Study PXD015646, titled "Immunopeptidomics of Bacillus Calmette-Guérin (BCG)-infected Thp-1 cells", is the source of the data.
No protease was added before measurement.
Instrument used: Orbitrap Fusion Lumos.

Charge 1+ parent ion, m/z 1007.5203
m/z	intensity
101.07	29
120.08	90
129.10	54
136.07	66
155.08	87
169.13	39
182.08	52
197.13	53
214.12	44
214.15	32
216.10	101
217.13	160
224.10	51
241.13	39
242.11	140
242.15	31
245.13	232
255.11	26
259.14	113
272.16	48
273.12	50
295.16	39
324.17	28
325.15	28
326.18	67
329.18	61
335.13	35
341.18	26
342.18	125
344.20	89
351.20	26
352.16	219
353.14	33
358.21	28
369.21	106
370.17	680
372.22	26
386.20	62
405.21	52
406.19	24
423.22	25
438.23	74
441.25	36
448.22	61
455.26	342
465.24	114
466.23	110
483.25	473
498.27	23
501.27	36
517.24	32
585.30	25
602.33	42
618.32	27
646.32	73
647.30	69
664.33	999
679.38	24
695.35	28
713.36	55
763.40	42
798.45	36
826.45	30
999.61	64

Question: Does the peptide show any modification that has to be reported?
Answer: Nope.

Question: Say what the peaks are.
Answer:
182.08  y1
295.16  y2
423.22  y3
664.33  y6
763.40  y7
245.13  b2
344.20  b3
441.25  b4
498.27  b5
585.30  b6
713.36  b7
826.45  b8
405.21  y3-H2O
646.32  y6-H2O
647.30  y6-NH3
695.35  b7-H2O
217.13  a2
798.45  a8
224.10  int. PGS-H2O
242.11  int. PGS
255.11  int. GSQ-H2O
273.12  int. GSQ
329.18  int. SQL
341.18  int. VPGS
351.20  int. PVPG
370.17  int. PGSQ
386.20  int. GSQL
438.23  int. PVPGS
483.25  int. PGSQL
101.07  Q immonium
120.08  F immonium
136.07  Y immonium

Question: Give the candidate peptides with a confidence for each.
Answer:
  FPVPGSQLY: 99%

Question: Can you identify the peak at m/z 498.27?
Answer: For m/z 498.27, the assignment is b5: the first 5 residues (FPVPG), charge 1+.

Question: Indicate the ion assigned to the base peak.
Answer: m/z 664.33 corresponds to y6, i.e. the last 6 residues (PGSQLY), charge 1+.

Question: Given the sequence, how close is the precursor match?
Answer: Since the calculated m/z is 1007.5197, the error works out to +0.6 ppm.

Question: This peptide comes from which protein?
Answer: Transmembrane protein 231 (TMEM231, Q9H6L2, Homo sapiens), residues 163 to 171.